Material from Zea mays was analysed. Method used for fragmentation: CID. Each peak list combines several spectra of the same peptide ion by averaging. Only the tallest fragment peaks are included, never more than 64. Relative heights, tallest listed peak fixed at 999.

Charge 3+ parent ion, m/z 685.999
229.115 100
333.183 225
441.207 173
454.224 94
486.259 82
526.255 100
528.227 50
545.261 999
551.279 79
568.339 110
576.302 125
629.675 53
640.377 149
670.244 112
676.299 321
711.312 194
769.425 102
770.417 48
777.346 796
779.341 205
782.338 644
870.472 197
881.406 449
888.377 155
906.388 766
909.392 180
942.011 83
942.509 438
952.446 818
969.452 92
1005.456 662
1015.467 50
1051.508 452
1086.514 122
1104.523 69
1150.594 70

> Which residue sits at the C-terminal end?
R = arginine.

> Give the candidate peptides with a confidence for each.
IPQDPC[Carbamidomethyl]AVAVVETMPDGTR
Confidence: firm, 99%

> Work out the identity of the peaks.
int VE 229.115, y3 333.183, b4 454.224, y5-NH3 528.227, y5 545.261, b5 551.279, y6 676.299, b6 711.312, y7 777.346, b7 782.338, b8 881.406, y8-H2O 888.377, y8 906.388, b9 952.446, y9 1005.456, b10 1051.508, y10-H2O 1086.514, y10 1104.523, b11 1150.594

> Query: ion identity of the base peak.
The signal at m/z 545.261 corresponds to y5, namely the last 5 residues (PDGTR), charge 1+.

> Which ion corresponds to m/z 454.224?
The ion b4 gives the peak at m/z 454.224; it corresponds to the first 4 residues (IPQD), charge 1+.

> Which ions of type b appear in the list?
b4, b5, b6, b7, b8, b9, b10 and b11.

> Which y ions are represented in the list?
y3, y5, y6, y7, y8, y9 and y10.